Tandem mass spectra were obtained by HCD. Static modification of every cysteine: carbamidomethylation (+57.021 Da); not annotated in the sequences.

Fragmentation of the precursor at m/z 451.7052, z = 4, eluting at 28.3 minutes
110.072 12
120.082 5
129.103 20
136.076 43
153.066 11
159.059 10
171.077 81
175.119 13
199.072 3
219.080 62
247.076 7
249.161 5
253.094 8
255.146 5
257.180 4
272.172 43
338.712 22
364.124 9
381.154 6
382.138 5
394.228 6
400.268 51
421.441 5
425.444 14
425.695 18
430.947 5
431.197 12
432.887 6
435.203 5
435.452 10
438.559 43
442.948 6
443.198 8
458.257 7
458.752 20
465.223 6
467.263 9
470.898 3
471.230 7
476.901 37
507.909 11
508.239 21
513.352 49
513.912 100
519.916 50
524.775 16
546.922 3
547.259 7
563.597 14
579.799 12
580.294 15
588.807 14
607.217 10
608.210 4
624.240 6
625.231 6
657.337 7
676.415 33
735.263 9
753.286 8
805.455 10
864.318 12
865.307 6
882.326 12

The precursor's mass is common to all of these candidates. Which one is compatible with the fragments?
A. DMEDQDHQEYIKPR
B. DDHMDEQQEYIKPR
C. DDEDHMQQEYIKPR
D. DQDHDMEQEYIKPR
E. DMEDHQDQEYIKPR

Which one? E, DMEDHQDQEYIKPR. b and y ions that find a matching peak: 15 for A, 10 for B, 10 for C, 10 for D and 17 for E.

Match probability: 0.99
Peak identities: 110.072: immonium H; 136.076: immonium Y; 175.119: y1+; 219.080: a2+; 247.076: b2+; 253.094: int DH; 255.146: y2-NH3+; 257.180: y4++; 272.172: y2+; 338.712: y5++; 364.124: int EDH-H2O; 381.154: int DHQ; 382.138: int EDH; 394.228: y6-H2O++; 400.268: y3+; 438.559: y10+++; 458.257: y7-H2O++; 458.752: y7-NH3++; 467.263: y7++; 476.901: y11+++; 513.352: y4+; 519.916: y12+++; 524.775: y8++; 563.597: y13+++; 579.799: y9-H2O++; 580.294: y9-NH3++; 588.807: y9++; 657.337: y10++; 676.415: y5+; 805.455: y6+